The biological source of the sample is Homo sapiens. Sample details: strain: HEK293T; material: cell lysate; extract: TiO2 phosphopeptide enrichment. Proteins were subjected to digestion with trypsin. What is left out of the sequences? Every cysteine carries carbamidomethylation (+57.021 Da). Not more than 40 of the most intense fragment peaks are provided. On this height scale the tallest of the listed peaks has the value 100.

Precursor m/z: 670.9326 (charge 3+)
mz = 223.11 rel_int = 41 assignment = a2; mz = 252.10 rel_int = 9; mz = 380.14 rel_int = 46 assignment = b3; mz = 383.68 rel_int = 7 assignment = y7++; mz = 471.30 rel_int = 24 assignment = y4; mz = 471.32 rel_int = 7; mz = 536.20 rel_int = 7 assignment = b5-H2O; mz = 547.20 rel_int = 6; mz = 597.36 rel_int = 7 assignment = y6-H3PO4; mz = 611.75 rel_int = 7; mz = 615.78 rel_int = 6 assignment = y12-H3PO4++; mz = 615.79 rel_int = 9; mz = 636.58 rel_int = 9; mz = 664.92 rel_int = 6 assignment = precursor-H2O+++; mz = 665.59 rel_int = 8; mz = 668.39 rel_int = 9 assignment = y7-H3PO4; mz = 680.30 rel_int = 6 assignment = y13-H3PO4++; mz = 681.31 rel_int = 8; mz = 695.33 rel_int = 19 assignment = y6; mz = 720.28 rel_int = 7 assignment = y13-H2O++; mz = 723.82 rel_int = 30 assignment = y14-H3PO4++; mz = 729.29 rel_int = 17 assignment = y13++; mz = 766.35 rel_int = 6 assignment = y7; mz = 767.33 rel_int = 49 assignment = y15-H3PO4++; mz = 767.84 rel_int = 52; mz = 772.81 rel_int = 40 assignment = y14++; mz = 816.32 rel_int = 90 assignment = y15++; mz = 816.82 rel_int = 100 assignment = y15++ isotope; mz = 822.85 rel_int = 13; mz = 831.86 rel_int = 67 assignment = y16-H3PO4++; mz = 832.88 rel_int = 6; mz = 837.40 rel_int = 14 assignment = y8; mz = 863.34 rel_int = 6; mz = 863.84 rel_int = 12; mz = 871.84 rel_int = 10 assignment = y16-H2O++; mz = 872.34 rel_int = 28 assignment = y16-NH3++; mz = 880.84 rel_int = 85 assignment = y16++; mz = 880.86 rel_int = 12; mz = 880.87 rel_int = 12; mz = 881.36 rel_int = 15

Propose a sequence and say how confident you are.
SYESSEDCSEAAGS[+79.9663]PARK
Posterior probability: 0.99